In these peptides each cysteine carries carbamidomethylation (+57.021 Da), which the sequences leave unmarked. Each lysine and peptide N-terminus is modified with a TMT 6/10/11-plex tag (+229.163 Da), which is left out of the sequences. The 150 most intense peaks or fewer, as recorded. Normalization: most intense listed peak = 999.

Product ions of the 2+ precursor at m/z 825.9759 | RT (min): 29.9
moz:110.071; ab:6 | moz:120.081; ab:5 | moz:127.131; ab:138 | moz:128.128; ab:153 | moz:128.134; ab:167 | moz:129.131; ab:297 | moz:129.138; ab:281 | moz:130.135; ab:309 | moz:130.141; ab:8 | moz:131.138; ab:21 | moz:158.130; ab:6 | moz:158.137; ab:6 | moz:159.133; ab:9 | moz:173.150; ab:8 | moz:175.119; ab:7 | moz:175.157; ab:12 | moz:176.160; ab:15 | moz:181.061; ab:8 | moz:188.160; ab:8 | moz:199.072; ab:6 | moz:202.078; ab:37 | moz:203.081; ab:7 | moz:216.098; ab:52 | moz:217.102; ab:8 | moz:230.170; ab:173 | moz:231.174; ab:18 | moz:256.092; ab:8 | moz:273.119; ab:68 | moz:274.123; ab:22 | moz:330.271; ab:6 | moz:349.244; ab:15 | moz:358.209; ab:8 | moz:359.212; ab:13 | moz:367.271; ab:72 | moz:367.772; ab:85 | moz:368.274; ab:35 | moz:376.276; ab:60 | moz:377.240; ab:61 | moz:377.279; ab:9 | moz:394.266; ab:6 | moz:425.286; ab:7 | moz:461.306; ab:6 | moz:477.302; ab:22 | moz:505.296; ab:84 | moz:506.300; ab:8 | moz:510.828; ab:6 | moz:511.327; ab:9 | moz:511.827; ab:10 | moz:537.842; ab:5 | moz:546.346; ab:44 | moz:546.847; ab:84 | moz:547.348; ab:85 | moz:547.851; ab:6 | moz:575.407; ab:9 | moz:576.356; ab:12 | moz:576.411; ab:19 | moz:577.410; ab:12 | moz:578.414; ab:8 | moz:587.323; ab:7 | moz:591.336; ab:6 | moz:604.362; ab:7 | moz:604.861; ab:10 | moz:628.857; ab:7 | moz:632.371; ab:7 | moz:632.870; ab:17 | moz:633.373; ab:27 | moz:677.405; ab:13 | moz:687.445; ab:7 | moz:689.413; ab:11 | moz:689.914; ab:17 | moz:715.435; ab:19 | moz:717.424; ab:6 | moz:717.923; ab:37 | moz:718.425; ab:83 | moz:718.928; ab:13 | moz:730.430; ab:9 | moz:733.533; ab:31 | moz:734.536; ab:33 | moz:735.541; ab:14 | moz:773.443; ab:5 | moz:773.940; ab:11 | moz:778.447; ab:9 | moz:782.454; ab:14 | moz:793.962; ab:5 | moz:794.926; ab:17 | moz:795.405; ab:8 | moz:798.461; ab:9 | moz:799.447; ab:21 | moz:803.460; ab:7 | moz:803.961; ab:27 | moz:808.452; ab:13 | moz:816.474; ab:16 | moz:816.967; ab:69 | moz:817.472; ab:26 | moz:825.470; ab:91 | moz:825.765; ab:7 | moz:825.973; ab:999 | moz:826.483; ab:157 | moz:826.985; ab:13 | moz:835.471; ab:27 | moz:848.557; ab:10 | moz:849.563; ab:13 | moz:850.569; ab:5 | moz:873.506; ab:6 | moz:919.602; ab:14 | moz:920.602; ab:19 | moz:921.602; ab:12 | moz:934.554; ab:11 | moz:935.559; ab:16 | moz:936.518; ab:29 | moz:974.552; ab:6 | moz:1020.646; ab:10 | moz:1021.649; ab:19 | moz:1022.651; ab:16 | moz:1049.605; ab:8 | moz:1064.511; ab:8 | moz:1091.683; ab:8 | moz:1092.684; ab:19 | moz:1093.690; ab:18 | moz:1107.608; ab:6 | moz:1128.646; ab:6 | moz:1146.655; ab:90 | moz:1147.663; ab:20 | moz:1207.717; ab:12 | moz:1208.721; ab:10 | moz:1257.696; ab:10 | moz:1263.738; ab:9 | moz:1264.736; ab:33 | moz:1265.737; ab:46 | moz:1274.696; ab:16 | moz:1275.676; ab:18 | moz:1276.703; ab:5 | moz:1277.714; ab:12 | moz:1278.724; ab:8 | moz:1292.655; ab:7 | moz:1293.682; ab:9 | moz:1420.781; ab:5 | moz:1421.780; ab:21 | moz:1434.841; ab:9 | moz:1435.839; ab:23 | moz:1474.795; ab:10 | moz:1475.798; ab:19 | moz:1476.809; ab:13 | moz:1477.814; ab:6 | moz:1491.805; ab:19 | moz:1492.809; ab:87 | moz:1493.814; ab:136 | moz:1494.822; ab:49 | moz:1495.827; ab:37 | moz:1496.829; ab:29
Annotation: 376.276 = y1; 576.356 = y3; 677.405 = y4; 778.447 = y5; 835.471 = y6; 936.518 = y7; 1049.605 = y8; 377.240 = b1; 505.296 = b2; 715.435 = b4; 816.474 = b5; 873.506 = b6; 974.552 = b7; 1275.676 = b10; 1257.696 = y10-NH3; 628.857 = y10-H2O++; 798.461 = b5-H2O; 799.447 = b5-NH3; 349.244 = a1; 477.302 = a2; 816.967 = p-H2O++; 825.973 = p++; 120.081 = imm. F; 230.170 = whole tag; 127.131 = reporter ion; 128.128 = reporter ion; 128.134 = reporter ion; 129.131 = reporter ion; 129.138 = reporter ion; 130.135 = reporter ion; 130.141 = reporter ion; 131.138 = reporter ion; 231.174 = whole tag isotope; 377.279 = y1 isotope; 506.300 = b2 isotope; 817.472 = p-H2O++ isotope
Top candidate: FQPLTGTTAEK
Estimated probability: 0.99
Formula: C69[13C]8H125N15[15N]2O22
Theoretical neutral mass: 1649.9394 Da
Precursor mass error: -1.3 ppm
Bond coverage: 9 of 10

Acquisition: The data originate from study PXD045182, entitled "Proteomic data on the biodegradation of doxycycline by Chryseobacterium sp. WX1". Source organism: Chryseobacterium sp. P567. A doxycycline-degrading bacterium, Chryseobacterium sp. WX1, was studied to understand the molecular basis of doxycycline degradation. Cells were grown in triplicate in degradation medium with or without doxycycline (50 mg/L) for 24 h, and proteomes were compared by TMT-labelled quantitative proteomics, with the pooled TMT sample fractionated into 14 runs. Recorded for this sample: strain: WX1; material: cells; time: 24 h; medium: doxycycline degradation medium. Digestion protease: trypsin. The mass spectrometer used was Orbitrap Exploris 480, with HCD as the fragmentation method.